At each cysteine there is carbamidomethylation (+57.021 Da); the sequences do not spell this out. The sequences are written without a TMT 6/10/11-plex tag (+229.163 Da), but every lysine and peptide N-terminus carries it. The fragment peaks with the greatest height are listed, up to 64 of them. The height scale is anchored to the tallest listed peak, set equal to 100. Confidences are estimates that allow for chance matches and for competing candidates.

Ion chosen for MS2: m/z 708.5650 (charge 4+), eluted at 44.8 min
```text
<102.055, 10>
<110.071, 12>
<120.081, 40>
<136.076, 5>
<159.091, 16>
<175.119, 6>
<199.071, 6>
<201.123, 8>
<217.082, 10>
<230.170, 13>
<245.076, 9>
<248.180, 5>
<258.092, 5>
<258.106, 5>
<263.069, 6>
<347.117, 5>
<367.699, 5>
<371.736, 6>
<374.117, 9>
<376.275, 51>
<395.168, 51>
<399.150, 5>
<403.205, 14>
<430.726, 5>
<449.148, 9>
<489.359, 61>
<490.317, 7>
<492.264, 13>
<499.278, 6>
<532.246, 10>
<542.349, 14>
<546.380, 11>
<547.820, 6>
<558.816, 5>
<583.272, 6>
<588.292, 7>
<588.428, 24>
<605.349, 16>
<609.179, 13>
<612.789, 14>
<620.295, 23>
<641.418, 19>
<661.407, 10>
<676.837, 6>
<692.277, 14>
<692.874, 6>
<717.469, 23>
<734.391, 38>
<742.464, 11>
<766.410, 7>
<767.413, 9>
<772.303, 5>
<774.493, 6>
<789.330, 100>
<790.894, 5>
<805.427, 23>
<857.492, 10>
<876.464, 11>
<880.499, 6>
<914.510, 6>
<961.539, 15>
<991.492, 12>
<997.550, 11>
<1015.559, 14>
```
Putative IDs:
- FDIEAADTTQCWM[+15.9949]DIPCEGGNR (very high)
PTMs: oxidation on M13 | Molecular formula: C115[13C]4H180N31[15N]O42S3 | Calculated mass: 2830.2200 Da | Mass error: +3.9 ppm | Share of listed intensity explained: 49% | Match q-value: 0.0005 | From protein: Adenylyl-sulfate reductase subunit beta (aprB, A0A6P1ZM66) | Position in protein: 146-167 | Precursor neutral mass: 2830.231 Da
Peak identities:
m/z 102.06: imm(E)
m/z 120.08: imm(F)
m/z 159.09: imm(W)
m/z 175.12: y1
m/z 199.07: int. DT-H2O
m/z 217.08: int. DT
m/z 230.17: tag ion
m/z 258.09: int. PC
m/z 258.11: int. AAD
m/z 263.07: int. M[+15.9949]D
m/z 347.12: int. CW
m/z 395.17: y7(2+)
m/z 403.21: y4
m/z 449.15: int. WM[+15.9949]D
m/z 492.26: b2
m/z 532.25: y5
m/z 605.35: b3
m/z 609.18: int. CWM[+15.9949]D
m/z 692.28: y6
m/z 734.39: b4
m/z 772.30: y7-NH3
m/z 789.33: y7
m/z 805.43: b5
m/z 876.46: b6
m/z 991.49: b7

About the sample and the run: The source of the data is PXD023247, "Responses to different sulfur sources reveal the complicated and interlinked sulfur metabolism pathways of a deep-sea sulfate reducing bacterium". Organism(s): Oceanidesulfovibrio marinus. Proteolysis: trypsin. Instrument used: Q Exactive Plus. Fragmentation used: HCD.